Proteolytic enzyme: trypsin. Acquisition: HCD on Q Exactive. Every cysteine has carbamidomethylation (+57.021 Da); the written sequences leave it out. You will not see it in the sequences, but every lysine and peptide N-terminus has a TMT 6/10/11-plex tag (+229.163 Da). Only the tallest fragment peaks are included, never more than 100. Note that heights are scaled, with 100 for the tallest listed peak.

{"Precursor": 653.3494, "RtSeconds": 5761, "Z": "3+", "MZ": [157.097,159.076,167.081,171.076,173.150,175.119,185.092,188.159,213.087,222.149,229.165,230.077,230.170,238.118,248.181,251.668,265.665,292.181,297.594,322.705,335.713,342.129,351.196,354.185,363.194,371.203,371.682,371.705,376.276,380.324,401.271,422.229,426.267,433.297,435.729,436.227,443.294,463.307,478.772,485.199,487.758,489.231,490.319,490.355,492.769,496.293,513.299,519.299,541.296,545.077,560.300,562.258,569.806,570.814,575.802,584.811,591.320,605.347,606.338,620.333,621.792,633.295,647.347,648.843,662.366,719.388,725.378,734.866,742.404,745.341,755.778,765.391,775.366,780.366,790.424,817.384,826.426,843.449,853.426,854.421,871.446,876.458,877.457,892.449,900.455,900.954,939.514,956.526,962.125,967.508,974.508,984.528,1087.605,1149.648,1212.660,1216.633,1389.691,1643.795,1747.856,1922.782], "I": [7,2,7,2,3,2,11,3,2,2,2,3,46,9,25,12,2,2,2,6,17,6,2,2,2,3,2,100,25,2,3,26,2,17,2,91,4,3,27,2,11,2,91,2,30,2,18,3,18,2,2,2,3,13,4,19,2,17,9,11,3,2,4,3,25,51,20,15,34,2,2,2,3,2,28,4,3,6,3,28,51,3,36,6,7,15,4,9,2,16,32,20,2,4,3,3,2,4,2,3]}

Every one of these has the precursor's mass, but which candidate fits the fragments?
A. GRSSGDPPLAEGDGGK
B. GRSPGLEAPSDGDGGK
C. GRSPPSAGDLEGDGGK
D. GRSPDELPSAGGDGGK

Select D (GRSPDELPSAGGDGGK).

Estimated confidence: 0.99
Marked peaks:
- y1, 376.276
- y2, 433.297
- y3, 490.319
- y4, 605.347
- y5, 662.366
- y6, 719.388
- y7, 790.424
- y8, 877.457
- y9, 974.508
- y9++, 487.758
- y11, 1216.633
- b2, 443.294
- b2++, 222.149
- b3++, 265.665
- b5, 742.404
- b5++, 371.705
- b6, 871.446
- b6++, 436.227
- b7, 984.528
- b7++, 492.769
- b8++, 541.296
- b9++, 584.811
- b10++, 620.333
- b11++, 648.843
- b13++, 734.866
- y6-H2O++, 351.196
- b2-NH3, 426.267
- b3-NH3, 513.299
- b5-NH3, 725.378
- b5-NH3++, 363.194
- b6-NH3, 854.421
- b7-NH3, 967.508
- b9-H2O++, 575.802
- a6, 843.449
- prec-H2O+++, 647.347
- int SP-CO, 157.097
- int SA, 159.076
- int SP-H2O, 167.081
- int SP, 185.092
- int PD, 213.087
- int GGD, 230.077
- int PDE, 342.129
- int PSAGGD, 485.199
- intact tag, 230.170